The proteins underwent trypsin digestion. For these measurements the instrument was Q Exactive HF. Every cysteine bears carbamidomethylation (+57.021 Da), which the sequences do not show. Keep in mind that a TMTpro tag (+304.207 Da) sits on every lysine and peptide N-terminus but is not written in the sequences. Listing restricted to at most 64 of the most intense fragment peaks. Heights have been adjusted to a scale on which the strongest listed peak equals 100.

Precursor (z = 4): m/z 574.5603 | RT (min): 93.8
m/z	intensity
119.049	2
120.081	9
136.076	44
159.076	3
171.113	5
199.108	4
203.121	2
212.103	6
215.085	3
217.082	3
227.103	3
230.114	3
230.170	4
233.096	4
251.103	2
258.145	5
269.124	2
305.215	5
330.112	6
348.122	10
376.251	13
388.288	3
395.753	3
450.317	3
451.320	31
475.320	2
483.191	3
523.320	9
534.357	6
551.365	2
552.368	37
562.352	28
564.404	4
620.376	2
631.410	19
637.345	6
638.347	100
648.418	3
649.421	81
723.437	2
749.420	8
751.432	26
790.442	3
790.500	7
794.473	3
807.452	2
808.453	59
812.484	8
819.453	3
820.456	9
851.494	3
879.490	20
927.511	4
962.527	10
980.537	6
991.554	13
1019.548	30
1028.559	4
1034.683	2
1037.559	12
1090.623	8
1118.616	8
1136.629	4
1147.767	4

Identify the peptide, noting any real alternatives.
AFDLGATGVMTDYPTK
Probability: 99%

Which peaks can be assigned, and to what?
638.347: b3, 649.421: y3, 808.453: b5, 136.076: imm. Y, 552.368: y2, 451.320: y1, 1019.548: b8-H2O, 751.432: b4, 879.490: b6, 631.410: y3-H2O, 376.251: b1, 1037.559: b8, 962.527: b7-H2O, 348.122: internal MTD, 120.081: imm. F, 523.320: b2, 1118.616: b9-H2O, 812.484: y4, 980.537: b7, 534.357: y2-H2O, 212.103: internal GAT-H2O, 330.112: internal MTD-H2O, 171.113: internal LG, 258.145: internal TGV, 305.215: cleaved tag, 199.108: internal PT, 1136.629: b9, 1028.559: y6, 233.096: internal MT, 927.511: y5, 851.494: a6, 790.442: b5-H2O, 794.473: y4-H2O, 159.076: internal TG, 217.082: internal TD, 230.114: internal GAT, 215.085: internal MT-H2O, 723.437: a4
Probably co-isolated: MIAEAIPELK, charge 3, m/z 575.02; its peaks: 564.404: y2, 620.376: b3, 749.420: b4, 790.500: y4, 820.456: b5